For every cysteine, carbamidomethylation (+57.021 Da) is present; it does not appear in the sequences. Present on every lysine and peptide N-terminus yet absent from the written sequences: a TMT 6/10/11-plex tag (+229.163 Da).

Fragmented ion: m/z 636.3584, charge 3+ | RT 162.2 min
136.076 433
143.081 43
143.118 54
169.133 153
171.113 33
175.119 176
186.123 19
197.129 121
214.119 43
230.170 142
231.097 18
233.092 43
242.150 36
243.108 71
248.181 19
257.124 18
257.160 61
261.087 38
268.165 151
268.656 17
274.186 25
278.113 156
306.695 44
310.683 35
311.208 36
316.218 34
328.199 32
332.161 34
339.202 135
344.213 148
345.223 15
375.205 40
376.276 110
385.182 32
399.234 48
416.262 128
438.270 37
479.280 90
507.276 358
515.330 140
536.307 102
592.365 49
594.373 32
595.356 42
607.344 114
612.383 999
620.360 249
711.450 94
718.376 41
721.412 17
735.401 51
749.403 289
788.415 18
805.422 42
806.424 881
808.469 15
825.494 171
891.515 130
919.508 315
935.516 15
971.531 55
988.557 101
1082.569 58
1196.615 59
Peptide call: NYLEGIYNVPVAAVR
Confidence: near certain, 99%
Other contenders: nothing close
PTMs: only the fixed ones
Formula: C85[13C]4H140N21[15N]O24
Calculated monoisotopic mass: 1906.0515 Da
Precursor mass error: +1.0 ppm
Explained intensity: 88%
Backbone bonds with an ion: 14 of 14
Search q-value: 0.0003
From protein: Large ribosomal subunit protein uL23m (MRPL23, Q16540)
Organism: Homo sapiens
Stretches of unproven order: none
Fragment assignments: 136.076 imm Y | 143.081 internal AA | 143.118 internal GI-CO | 169.133 internal VP-CO | 171.113 internal GI | 175.119 y1 | 186.123 internal NV-CO | 197.129 internal VP | 214.119 internal NV | 230.170 intact tag | 242.150 internal VAA | 257.160 y2-NH3 | 268.165 internal PVA | 274.186 y2 | 278.113 internal YN | 306.695 y6^2 | 316.218 a1 | 328.199 y3-NH3 | 339.202 internal PVAA | 344.213 b1 | 345.223 y3 | 399.234 y4-NH3 | 416.262 y4 | 438.270 internal PVAAV | 479.280 a2 | 507.276 b2 | 515.330 y5 | 592.365 a3 | 595.356 y6-NH3 | 612.383 y6 | 620.360 b3 | 711.450 y7 | 721.412 a4 | 749.403 b4 | 788.415 b5-H2O | 806.424 b5 | 808.469 y8-NH3 | 825.494 y8 | 891.515 a6 | 919.508 b6 | 971.531 y9-NH3 | 988.557 y9 | 1082.569 b7 | 1196.615 b8

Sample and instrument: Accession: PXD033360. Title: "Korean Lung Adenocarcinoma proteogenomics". Organism: Homo sapiens. Recorded for this sample: material: lung tissue; clinical group: never-smoker lung adenocarcinoma without EGFR or ALK alteration; extract: tryptic peptides, high-pH reversed-phase fraction, global proteome; fraction: 8. The protease here was trypsin. Acquired on Q Exactive with HCD.